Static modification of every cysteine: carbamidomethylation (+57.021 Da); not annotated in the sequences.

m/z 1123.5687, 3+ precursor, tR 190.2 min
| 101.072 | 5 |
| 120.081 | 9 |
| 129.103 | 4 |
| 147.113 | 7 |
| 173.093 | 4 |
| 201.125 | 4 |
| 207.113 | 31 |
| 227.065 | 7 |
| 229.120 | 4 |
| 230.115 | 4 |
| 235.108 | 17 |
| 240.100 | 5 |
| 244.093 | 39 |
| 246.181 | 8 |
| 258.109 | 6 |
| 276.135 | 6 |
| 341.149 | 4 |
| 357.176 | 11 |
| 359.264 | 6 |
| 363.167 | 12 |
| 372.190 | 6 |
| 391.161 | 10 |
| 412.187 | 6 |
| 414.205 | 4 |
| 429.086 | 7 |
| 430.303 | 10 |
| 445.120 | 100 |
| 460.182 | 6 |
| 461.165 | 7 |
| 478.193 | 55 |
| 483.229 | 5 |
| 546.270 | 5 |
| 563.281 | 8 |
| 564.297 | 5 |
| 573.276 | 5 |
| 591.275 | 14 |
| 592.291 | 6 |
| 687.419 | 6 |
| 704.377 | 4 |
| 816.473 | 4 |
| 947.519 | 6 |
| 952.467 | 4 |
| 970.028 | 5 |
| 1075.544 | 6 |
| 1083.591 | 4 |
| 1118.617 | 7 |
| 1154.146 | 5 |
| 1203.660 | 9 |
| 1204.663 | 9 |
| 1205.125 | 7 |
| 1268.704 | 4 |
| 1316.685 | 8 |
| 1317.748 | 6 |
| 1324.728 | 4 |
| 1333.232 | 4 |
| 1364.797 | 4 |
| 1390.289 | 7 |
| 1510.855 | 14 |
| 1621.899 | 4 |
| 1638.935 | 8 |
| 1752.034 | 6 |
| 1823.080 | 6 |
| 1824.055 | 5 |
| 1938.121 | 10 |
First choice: SFQDILEQTAAQVDALQGHLQQMEQEALVK, probability 99%
Intensity explained: 42%
Bond coverage: 12 of 29
Protein's organism: Homo sapiens
Neutral mass: 3367.684 Da
Order not fixed by the main ion series: S1-F2, E7-H19, L20-Q21, Q22-E24, Q25-E26
Annotated peaks: y1 at 147.113; y2 at 246.181; y3 at 359.264; y4 at 430.303; y6 at 687.419; y9 at 1075.544; y11 at 1316.685; b2 at 235.108; b3 at 363.167; b4 at 478.193; b5 at 591.275; b6 at 704.377; y1-H2O at 129.103; b4-H2O at 460.182; b4-NH3 at 461.165; b5-H2O at 573.276; a2 at 207.113; a5 at 563.281; int. QDI at 357.176; int. QTAA at 372.190; int. FQD at 391.161; int. AQVD at 414.205; Q immonium at 101.072; F immonium at 120.081

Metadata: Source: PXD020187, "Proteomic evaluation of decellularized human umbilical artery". The sample under study is from Homo sapiens. The sample: material: umbilical artery; treatment: decellularized (CHAPS then SDS detergent). The protein sample was treated with trypsin for digestion. Data were collected with HCD fragmentation on LTQ.